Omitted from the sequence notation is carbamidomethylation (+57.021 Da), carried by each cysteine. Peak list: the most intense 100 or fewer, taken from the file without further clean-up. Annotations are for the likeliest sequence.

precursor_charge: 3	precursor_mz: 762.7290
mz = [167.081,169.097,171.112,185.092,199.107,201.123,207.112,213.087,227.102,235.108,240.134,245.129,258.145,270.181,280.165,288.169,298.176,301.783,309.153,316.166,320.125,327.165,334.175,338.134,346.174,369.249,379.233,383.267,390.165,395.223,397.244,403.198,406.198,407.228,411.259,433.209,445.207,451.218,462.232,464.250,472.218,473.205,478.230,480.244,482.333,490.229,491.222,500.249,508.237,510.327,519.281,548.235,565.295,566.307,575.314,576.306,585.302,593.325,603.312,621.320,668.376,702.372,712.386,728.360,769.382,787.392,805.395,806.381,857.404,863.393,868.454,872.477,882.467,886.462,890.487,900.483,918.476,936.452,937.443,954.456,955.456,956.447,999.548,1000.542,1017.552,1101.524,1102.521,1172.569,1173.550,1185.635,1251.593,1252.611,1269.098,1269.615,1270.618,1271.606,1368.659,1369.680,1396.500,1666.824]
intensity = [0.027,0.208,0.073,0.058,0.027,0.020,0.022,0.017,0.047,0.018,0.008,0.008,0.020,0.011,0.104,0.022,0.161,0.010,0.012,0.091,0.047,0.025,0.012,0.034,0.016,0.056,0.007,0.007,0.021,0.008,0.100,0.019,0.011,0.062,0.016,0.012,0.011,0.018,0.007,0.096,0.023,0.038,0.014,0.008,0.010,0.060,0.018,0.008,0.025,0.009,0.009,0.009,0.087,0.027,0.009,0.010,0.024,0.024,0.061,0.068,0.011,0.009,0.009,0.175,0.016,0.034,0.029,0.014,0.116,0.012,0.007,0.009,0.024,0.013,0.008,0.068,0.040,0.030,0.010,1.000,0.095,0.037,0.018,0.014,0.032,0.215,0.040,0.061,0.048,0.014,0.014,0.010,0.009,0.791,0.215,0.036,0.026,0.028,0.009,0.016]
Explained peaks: internal PS-H2O 167.081, internal PA 169.097, b2 171.112, internal PS 185.092, internal PE-CO 199.107, internal LS 201.123, internal PE 227.102, b3-H2O 240.134, internal FP 245.129, b3 258.145, internal LPS-H2O 280.165, internal LPS 298.176, internal PAF 316.166, internal SSY-H2O 320.125, b4-H2O 327.165, internal SSY 338.134, internal PEY 390.165, internal PSIV 397.244, y3 407.228, internal LPSI 411.259, internal AFPE 445.207, internal LSSY 451.218, y4 464.250, a5 480.244, b5-H2O 490.229, b5 508.237, internal PEYTG 548.235, y5 565.295, a6 593.325, b6-H2O 603.312, b6 621.320, y6 728.360, b8-H2O 787.392, b8 805.395, y7 857.404, b9-H2O 900.483, b9 918.476, y8-H2O 936.452, y8-NH3 937.443, y8 954.456, y8 isotope 955.456, b10-H2O 999.548, b10 1017.552, y9 1101.524, y9 isotope 1102.521, y10 1172.569, b12 1185.635, y11-H2O 1251.593, y11 1269.615, y11 isotope 1270.618, y12 1368.659
Best match: GLSSYLPSIVPAFPEYTGPYK [99%]
Chemical formula: C110H160N22O31
Error: +1.4 ppm
Backbone bonds with an ion: 15 of 20
Taxon: Sordaria macrospora
Observed mass: 2285.165 Da

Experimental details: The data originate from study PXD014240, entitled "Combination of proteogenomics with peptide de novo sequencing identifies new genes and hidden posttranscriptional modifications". The specimen is from Sordaria macrospora. The sample: strain: R19027 (wild type); genotype: wild type; genome: PRJNA391581; material: mycelium; time: 7 days; medium: BMM liquid medium; method: trypsin digestion, pH 8. The protein sample was treated with trypsin for digestion.